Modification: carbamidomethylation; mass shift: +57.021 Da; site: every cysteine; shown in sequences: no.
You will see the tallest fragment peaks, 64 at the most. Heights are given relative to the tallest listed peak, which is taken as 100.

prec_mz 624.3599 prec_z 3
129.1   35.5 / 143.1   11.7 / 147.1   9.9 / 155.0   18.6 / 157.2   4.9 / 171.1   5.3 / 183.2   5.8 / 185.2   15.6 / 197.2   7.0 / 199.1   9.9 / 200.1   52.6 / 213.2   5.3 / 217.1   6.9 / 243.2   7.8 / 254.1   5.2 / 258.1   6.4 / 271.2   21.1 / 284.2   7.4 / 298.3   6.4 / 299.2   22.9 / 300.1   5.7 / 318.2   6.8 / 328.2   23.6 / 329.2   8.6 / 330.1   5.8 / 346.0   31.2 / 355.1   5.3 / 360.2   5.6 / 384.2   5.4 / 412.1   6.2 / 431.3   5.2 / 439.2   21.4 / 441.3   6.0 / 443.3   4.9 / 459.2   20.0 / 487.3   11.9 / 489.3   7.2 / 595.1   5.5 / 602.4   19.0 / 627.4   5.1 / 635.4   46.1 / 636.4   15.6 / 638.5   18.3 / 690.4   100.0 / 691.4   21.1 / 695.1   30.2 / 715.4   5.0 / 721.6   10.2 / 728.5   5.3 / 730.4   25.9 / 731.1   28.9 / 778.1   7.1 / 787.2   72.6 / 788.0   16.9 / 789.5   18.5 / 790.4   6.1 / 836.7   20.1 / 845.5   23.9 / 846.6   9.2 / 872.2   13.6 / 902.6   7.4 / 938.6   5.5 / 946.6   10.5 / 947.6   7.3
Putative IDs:
1. GAAVIALSGGKTPIPVYEK	secure
Mods: none
Elemental formula: C86H143N21O25
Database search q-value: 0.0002
Measured neutral mass: 1870.058 Da
Peak identities: b2 = 129.1; y1 = 147.1; b3 = 200.1; y2-H2O = 258.1; a4 = 271.2; b4 = 299.2; y5 2+ = 318.2; y3 = 439.2; y14 3+ = 487.3; y11 2+ = 595.1; y5 = 635.4; y5 13C = 636.4; y12 2+ = 638.5; y13 2+ = 695.1; y14-H2O 2+ = 721.6; y14 2+ or y6-H2O = 730.4; y15 2+ = 787.2; b17-H2O 2+ = 789.5; y16 2+ = 836.7; y7 = 845.5; y7 13C = 846.6; y17 2+ = 872.2; y8 = 946.6; y8 13C = 947.6

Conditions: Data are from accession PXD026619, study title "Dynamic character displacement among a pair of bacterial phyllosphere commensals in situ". Species listed for the study: Rhizobium sp. Leaf68 and Sphingomonas sp. Leaf257. Proteolytic enzyme: trypsin. MS instrument: Orbitrap Fusion | fragmentation: HCD. The fragment scans are low resolution (about ±0.5 m/z).